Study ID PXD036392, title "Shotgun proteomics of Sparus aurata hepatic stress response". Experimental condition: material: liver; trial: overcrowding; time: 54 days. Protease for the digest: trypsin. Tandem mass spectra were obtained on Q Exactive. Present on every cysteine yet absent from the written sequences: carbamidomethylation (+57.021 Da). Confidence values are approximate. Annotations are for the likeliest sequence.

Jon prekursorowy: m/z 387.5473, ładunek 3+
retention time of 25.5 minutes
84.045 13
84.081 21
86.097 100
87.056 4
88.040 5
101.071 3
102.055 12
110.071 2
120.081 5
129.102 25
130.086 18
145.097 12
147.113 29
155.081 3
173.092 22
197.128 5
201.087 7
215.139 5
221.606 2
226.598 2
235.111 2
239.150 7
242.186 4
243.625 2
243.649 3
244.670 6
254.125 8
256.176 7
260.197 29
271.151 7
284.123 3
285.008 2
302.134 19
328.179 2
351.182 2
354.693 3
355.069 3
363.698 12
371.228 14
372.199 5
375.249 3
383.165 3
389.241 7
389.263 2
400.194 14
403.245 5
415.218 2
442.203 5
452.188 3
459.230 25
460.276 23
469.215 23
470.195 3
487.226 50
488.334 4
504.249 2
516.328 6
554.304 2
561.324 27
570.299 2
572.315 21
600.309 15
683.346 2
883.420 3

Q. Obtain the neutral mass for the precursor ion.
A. With 1.00728 as the proton mass, (m/z − 1.00728) × 3 = 1159.620 Da.

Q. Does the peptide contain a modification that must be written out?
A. No reportable modification.

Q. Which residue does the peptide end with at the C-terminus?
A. Lysine, written K.

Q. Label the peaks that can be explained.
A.
86.097	imm L/I
487.226	b4
260.197	y2
147.113	y1
561.324	y5
459.230	a4
129.102	y1-H2O
469.215	b4-H2O
460.276	y4
173.092	internal TA
84.081	imm K-NH3
572.315	a5
302.134	internal TAE
130.086	y1-NH3
600.309	b5
371.228	y3-H2O
400.194	b3
84.045	imm E-H2O
102.055	imm E
145.097	internal TA-CO
254.125	b2-NH3
201.087	internal AE
389.241	y3
271.151	b2
197.128	internal LT-H2O
372.199	a3
215.139	internal LT
242.186	y2-H2O
87.056	a1
284.123	internal TAE-H2O
883.420	b8-H2O
470.195	b4-NH3
155.081	internal TA-H2O
383.165	b3-NH3
415.218	internal LTAE
235.111	b4-H2O++
351.182	b6++
683.346	b6-H2O

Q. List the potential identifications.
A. {"NRESLTAEIK": "99%"}

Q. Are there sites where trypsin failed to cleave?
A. Cleavage did not occur after R2; the total is 1.

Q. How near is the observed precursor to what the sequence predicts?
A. Error in ppm: +0.3 (calculated m/z 387.5472).

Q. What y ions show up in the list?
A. y1, y2, y3, y4 and y5.

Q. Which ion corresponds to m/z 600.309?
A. The peak at m/z 600.309 is the ion b5, which here means the first 5 residues (NRESL), charge 1+.